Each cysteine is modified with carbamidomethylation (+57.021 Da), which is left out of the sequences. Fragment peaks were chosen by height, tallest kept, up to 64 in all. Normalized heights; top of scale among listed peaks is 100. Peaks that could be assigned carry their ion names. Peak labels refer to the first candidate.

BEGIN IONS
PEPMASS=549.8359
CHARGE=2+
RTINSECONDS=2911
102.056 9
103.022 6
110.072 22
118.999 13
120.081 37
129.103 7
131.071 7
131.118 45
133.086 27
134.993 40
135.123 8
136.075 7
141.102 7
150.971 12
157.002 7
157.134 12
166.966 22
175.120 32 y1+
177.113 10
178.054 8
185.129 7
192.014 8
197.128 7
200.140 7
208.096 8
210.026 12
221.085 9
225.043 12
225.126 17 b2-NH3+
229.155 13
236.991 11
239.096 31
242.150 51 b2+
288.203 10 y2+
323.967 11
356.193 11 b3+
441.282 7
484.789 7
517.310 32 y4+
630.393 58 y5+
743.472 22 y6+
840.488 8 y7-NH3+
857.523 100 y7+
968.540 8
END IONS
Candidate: LQNILTQLR
How sure: 99%
PTMs: none
Formula: C48H87N15O14
Bonds covered: 6 of 8
Protein: Chromodomain-helicase-DNA-binding protein 1-like (Chd1l, Q9CXF7)
Protein's organism: Mus musculus
Measured neutral mass: 1097.657 Da

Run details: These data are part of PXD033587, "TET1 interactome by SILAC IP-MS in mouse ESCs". The biological source of the sample is Mus musculus. FLAG immunoprecipitation, SDS elution, SDS-PAGE with 5-7 gel slices per lane, trypsin digestion; nano reverse-phase C18 LC, LTQ-Orbitrap Velos with CID; SILAC light versus heavy (Lys6 or Lys8/Arg10) label swap. Conditions of this sample: material: embryonic stem cells; silac mix: Tet1 FLAG IP (light) vs empty vector IP (heavy). Protease used: trypsin. Instrument used: LTQ Orbitrap Velos. Fragmentation used: HCD.